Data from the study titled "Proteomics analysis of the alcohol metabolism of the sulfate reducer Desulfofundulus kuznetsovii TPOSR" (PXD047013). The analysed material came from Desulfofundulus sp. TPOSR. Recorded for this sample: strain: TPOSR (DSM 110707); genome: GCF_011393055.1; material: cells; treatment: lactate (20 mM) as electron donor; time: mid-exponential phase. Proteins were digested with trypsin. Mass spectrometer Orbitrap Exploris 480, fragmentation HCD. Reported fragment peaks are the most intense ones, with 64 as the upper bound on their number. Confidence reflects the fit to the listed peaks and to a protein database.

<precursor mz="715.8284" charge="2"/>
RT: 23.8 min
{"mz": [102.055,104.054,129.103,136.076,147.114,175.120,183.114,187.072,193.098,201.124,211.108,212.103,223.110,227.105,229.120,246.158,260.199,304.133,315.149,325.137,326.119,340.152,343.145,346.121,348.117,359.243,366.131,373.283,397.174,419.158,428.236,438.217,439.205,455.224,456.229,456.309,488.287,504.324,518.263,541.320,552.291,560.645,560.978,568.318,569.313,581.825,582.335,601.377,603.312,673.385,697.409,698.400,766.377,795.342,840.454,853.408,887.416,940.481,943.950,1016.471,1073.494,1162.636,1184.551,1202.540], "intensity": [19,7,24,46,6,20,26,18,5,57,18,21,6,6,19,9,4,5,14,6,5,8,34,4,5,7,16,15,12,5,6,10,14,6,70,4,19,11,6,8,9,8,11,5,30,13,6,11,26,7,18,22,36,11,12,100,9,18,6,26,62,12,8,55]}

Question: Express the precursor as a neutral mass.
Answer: First m/z − 1.00728, then × 2: 1429.642 Da.

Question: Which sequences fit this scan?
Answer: EVEGYSYDEIAR, almost certain

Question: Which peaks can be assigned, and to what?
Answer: 853.408 y7, 1073.494 y9, 201.124 a2, 1202.540 y10, 136.076 imm. Y, 766.377 y6, 1016.471 y8, 603.312 y5, 175.120 y1, 229.120 b2, 488.287 y4, 102.055 a1, 187.072 internal-EG, 211.108 b2-H2O, 366.131 internal-SYD, 397.174 b4-H2O, 246.158 y2, 340.152 b3-H2O, 359.243 y3

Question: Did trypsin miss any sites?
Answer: Zero.

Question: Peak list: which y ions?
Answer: y1, y2, y3, y4, y5, y6, y7, y8, y9 and y10.

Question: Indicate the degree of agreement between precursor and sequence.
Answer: Theory gives m/z 715.8253; the error is then +4.3 ppm.

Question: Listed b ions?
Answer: b2.